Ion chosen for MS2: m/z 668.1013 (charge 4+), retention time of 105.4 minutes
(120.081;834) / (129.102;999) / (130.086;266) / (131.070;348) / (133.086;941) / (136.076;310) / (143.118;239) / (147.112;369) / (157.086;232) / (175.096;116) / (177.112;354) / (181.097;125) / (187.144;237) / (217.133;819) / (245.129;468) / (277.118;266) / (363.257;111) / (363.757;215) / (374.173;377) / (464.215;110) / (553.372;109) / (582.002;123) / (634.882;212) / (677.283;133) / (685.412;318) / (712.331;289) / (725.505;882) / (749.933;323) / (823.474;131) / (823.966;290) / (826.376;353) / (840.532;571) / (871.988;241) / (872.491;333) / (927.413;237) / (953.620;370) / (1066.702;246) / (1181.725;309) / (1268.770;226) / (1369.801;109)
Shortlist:
* KYDFSANTPFETSDILDLRPVIK, 0.99
Modifications: none
Precursor mass error: +0.5 ppm
Backbone bonds with an ion: 13 of 22
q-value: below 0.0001
Precursor neutral mass: 2668.376 Da
Order taken from the database: K1-A6, L18-I22
Marked peaks:
120.081: immonium F
129.102: y(1)-H2O
130.086: y(1)-NH3
136.076: immonium Y
147.112: y(1)
217.133: internal PF-CO
245.129: internal PF
277.118: internal FE
363.257: y(6) 2+
374.173: internal PFE
464.215: b(8) 2+
634.882: y(11) 2+
677.283: internal PFETSD
685.412: y(12) 2+
712.331: b(6)
725.505: y(6)
749.933: y(13) 2+
823.474: y(14) 2+
826.376: b(7)
840.532: y(7)
871.988: y(15) 2+
872.491: y(15) 2+ M+1
927.413: b(8)
953.620: y(8)
1066.702: y(9)
1181.725: y(10)
1268.770: y(11)
1369.801: y(12)

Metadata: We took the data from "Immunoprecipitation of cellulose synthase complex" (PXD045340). Organism: Arabidopsis thaliana. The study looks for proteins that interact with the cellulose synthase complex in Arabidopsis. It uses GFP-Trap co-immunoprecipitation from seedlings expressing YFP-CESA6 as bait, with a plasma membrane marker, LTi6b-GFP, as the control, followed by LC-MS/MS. Sample details: material: seedlings; genotype: expressing LTi6b-GFP; treatment: control bait LTi6b-GFP; time: 10 days old; extract: GFP-Trap immunoprecipitation, on-bead trypsin digest. Proteolysis was carried out with trypsin. Spectra from Q Exactive, fragmentation method HCD.